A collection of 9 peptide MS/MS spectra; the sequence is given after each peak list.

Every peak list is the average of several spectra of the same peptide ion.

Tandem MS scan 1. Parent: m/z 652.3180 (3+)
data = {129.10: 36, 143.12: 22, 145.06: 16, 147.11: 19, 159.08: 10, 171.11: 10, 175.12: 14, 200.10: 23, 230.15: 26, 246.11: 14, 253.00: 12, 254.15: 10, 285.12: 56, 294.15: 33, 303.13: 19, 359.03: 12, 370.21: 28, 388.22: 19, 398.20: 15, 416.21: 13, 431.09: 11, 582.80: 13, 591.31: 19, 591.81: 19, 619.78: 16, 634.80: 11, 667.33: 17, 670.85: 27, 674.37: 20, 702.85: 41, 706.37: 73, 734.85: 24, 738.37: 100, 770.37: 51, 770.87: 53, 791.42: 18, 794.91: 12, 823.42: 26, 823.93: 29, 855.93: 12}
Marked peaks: 129.10 is y1-H2O; 145.06 is b2; 147.11 is y1; 230.15 is y2-CH4SO; 246.11 is b3; 285.12 is b4-H2O; 294.15 is y2; 303.13 is b4; 388.22 is a5; 398.20 is b5-H2O; 416.21 is b5; 702.85 is y12-CH4SO++; 734.85 is y12++; 738.37 is y13-CH4SO++; 770.37 is y13++; 770.87 is y13++ 13C
Candidate: SGTGIAAM[Oxidation]SVM[Oxidation]RPEQIM[Oxidation]K (probable)
Calculated mass: 1953.9322 Da
Protein's organism: Homo sapiens

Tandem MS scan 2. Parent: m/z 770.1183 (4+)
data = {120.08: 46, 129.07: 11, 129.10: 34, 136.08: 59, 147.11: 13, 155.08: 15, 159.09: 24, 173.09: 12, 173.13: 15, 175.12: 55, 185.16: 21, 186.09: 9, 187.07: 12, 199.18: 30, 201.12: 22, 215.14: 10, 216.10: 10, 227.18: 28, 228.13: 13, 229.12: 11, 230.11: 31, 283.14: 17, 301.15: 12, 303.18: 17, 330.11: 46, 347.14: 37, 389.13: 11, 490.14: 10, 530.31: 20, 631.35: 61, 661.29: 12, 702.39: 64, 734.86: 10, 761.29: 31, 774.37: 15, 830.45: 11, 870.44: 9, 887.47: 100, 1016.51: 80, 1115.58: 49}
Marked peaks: 155.08 is internal PG; 173.09 is a2; 173.13 is internal SL-CO; 175.12 is y1; 186.09 is internal GQ; 187.07 is internal GE; 199.18 is internal LL-CO; 201.12 is internal SL; 216.10 is internal TN; 227.18 is internal LL; 228.13 is internal QV; 229.12 is internal VE; 230.11 is internal TQ; 283.14 is internal ATQ-H2O; 301.15 is internal ATQ; 303.18 is y2; 330.11 is b3-H2O; 389.13 is internal SGED; 490.14 is b4-H2O; 530.31 is y4; 631.35 is y5; 702.39 is y6; 761.29 is b7; 830.45 is y7; 870.44 is y8-NH3; 887.47 is y8; 1016.51 is y9; 1115.58 is y10
Candidate: EAM[Oxidation]C[Carbamidomethyl]PGVSGEDSSLLLATQVEGQATNLQR (probable)
Calculated mass: 3076.4441 Da
Protein's organism: Homo sapiens

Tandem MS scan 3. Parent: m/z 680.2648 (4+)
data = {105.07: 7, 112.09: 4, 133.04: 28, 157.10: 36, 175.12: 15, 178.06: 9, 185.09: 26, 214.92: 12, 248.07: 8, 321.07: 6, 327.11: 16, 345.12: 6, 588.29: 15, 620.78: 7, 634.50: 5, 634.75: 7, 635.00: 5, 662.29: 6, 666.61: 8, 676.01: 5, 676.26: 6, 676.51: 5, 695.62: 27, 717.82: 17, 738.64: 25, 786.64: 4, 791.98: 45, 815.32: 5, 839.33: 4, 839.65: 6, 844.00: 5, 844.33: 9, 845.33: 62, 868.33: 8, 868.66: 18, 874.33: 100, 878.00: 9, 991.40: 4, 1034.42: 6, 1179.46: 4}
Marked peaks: 112.09 is immonium R-NH3; 133.04 is immonium C(cam); 157.10 is a2; 175.12 is y1; 185.09 is b2; 248.07 is internal SC[Carbamidomethyl]; 321.07 is internal C[Carbamidomethyl]C[Carbamidomethyl]; 327.11 is b3-H2O; 345.12 is b3; 588.29 is y5; 666.61 is y15+++; 676.01 is precursor-NH3++++; 676.26 is precursor-NH3++++ 13C; 676.51 is precursor-NH3++++ 13C2; 695.62 is y16+++; 717.82 is y11++; 738.64 is y17+++; 791.98 is y18+++; 845.33 is y19+++; 874.33 is y20+++; 1034.42 is y16-NH3++
Candidate: PSC[Carbamidomethyl]C[Carbamidomethyl]ESSC[Carbamidomethyl]C[Carbamidomethyl]RPC[Carbamidomethyl]C[Carbamidomethyl]C[Carbamidomethyl]LRPVC[Carbamidomethyl]GR (probable)
Calculated mass: 2717.0300 Da

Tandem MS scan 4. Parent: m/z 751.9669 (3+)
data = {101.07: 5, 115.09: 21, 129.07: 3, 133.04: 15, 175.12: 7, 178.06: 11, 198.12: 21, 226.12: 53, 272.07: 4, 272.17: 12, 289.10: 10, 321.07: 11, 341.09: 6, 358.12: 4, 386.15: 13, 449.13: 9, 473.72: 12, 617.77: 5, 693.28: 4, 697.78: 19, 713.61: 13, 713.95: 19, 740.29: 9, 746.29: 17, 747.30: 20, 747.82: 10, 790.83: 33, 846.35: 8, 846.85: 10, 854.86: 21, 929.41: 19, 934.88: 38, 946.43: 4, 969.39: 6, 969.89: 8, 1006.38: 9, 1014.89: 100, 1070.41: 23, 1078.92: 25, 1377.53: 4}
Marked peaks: 101.07 is immonium Q; 133.04 is immonium C(cam); 175.12 is y1; 198.12 is a2; 226.12 is b2; 272.17 is y2; 289.10 is internal QC[Carbamidomethyl]; 321.07 is internal C[Carbamidomethyl]C[Carbamidomethyl]; 386.15 is b3; 449.13 is internal QC[Carbamidomethyl]C[Carbamidomethyl]; 473.72 is y7++; 617.77 is y9++; 697.78 is y10++; 746.29 is precursor-NH3+++; 790.83 is y12++; 846.35 is y13-NH3++; 846.85 is y13-NH3++ 13C; 854.86 is y13++; 929.41 is y7-NH3; 934.88 is y14++; 946.43 is y7; 1006.38 is y15-NH3++; 1014.89 is y15++; 1070.41 is y16-NH3++; 1078.92 is y16++; 1377.53 is y10-NH3
Candidate: PQC[Carbamidomethyl]C[Carbamidomethyl]QSVC[Carbamidomethyl]C[Carbamidomethyl]QPTC[Carbamidomethyl]C[Carbamidomethyl]RPR (secure)
Calculated mass: 2252.8788 Da
Protein's organism: Homo sapiens

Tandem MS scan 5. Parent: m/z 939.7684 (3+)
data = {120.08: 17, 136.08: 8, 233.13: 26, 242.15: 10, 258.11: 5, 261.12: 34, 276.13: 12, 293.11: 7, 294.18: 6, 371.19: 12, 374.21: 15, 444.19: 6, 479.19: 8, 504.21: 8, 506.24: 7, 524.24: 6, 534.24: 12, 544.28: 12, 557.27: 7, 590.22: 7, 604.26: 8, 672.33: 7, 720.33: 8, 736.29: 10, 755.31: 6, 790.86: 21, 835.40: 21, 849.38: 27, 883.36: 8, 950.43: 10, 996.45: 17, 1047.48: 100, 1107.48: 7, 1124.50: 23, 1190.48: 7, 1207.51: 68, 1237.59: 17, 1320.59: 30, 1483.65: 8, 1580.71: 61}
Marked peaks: 120.08 is immonium F; 136.08 is immonium Y; 233.13 is internal PY-CO; 242.15 is b2; 258.11 is internal QE; 261.12 is internal PY; 276.13 is internal FQ; 293.11 is internal YE; 294.18 is y2; 371.19 is b3; 374.21 is internal IPY; 444.19 is internal QEW; 479.19 is internal EWY; 504.21 is internal PDYQ; 524.24 is y8++; 534.24 is internal PYIC[Carbamidomethyl]; 544.28 is y4; 557.27 is b4; 604.26 is y9++; 672.33 is y5; 720.33 is b5; 790.86 is y12++; 835.40 is y6; 849.38 is b6; 950.43 is y7; 996.45 is b7; 1047.48 is y8; 1107.48 is b8-NH3; 1124.50 is b8; 1190.48 is y9-NH3; 1207.51 is y9; 1237.59 is b9; 1320.59 is y10; 1483.65 is y11; 1580.71 is y12
Candidate: IQEWYEFQIPYIC[Carbamidomethyl]PDYQSYFK (secure)
Calculated mass: 2816.2832 Da
Protein's organism: Homo sapiens

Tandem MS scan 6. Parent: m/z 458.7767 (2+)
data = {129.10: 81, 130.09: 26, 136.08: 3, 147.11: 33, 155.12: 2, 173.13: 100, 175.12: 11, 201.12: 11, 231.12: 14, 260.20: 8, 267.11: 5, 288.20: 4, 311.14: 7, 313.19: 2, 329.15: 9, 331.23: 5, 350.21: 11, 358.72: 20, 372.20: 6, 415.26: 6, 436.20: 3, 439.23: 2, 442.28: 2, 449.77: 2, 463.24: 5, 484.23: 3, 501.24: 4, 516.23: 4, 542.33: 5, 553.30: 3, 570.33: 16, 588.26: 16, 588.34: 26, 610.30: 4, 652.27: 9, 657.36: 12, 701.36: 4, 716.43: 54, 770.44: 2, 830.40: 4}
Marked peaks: 129.10 is y1-H2O; 130.09 is y1-NH3; 147.11 is y1; 173.13 is a2; 201.12 is b2; 260.20 is y2; 311.14 is internal EQA-H2O; 313.19 is internal QAI; 329.15 is internal EQA; 331.23 is y3; 350.21 is y6-NH3++; 358.72 is y6++; 415.26 is y7++; 449.77 is precursor-H2O++; 570.33 is y5-H2O; 588.34 is y5; 657.36 is b6; 716.43 is y6; 770.44 is b7
Candidate: SLKEQAIK (secure)
Calculated mass: 915.5389 Da
Protein's organism: Homo sapiens

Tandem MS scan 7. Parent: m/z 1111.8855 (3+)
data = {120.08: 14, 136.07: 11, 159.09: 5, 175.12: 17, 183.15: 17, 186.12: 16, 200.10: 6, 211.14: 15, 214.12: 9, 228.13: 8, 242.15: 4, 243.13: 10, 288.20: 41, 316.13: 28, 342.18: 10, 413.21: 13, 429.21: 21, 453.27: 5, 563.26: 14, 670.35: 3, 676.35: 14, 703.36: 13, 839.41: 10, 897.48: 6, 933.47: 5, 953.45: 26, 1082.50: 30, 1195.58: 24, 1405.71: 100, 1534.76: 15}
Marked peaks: 136.07 is immonium Y; 159.09 is immonium W; 175.12 is y1; 183.15 is internal PL-CO; 186.12 is internal VN-CO; 211.14 is internal PL; 214.12 is internal VN; 228.13 is internal QV; 242.15 is internal LQ; 243.13 is internal EL; 288.20 is y2; 316.13 is b2; 342.18 is internal QVN; 429.21 is b3; 453.27 is internal LEPL; 563.26 is y4; 670.35 is b5; 676.35 is y5; 703.36 is y11++; 839.41 is y6; 897.48 is b7; 953.45 is y7; 1082.50 is y8; 1195.58 is y9; 1405.71 is y11; 1534.76 is y12
Candidate: WELLQQVNTSTGTNNLEPLLENYIC[Carbamidomethyl]DLR (secure)
Calculated mass: 3332.6347 Da

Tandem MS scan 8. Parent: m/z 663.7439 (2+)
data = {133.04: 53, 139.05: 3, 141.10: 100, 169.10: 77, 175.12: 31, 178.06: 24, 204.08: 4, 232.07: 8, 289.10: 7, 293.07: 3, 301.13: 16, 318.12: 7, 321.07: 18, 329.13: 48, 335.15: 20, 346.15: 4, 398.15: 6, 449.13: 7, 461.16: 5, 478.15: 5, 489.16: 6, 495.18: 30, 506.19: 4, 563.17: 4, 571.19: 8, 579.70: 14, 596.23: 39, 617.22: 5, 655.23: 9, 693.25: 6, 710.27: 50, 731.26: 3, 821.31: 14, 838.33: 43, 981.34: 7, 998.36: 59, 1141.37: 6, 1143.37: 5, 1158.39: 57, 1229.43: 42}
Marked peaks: 133.04 is immonium C(cam); 141.10 is a2; 169.10 is b2; 175.12 is y1; 204.08 is internal AC[Carbamidomethyl]-CO; 232.07 is internal AC[Carbamidomethyl]; 289.10 is internal C[Carbamidomethyl]Q; 293.07 is internal C[Carbamidomethyl]C[Carbamidomethyl]-CO; 301.13 is a3; 318.12 is y2-NH3; 321.07 is internal C[Carbamidomethyl]C[Carbamidomethyl]; 329.13 is b3; 335.15 is y2; 449.13 is internal C[Carbamidomethyl]C[Carbamidomethyl]Q; 461.16 is a4; 478.15 is y3-NH3; 489.16 is b4; 495.18 is y3; 563.17 is internal C[Carbamidomethyl]C[Carbamidomethyl]QN; 571.19 is y8-NH3++; 579.70 is y8++; 596.23 is y4; 617.22 is b5; 655.23 is precursor-NH3++; 693.25 is y5-NH3; 710.27 is y5; 731.26 is b6; 821.31 is y6-NH3; 838.33 is y6; 981.34 is y7-NH3; 998.36 is y7; 1141.37 is y8-NH3; 1158.39 is y8; 1229.43 is y9
Candidate: PAC[Carbamidomethyl]C[Carbamidomethyl]QNTC[Carbamidomethyl]C[Carbamidomethyl]R (secure)
Calculated mass: 1325.4733 Da
Protein's organism: Homo sapiens

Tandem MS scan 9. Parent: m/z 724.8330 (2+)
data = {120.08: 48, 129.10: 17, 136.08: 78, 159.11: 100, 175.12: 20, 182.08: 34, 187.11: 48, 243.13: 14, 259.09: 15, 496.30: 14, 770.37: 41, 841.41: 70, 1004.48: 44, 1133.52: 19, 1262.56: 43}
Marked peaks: 136.08 is immonium Y; 159.11 is a2; 175.12 is y1; 187.11 is b2; 259.09 is internal EE; 496.30 is y4; 770.37 is y6; 841.41 is y7; 1004.48 is y8; 1133.52 is y9; 1262.56 is y10
Candidate: SVEEYANC[Carbamidomethyl]HLAR (secure)
Calculated mass: 1447.6514 Da

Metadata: Sample species: Homo sapiens. The fragments were produced by HCD.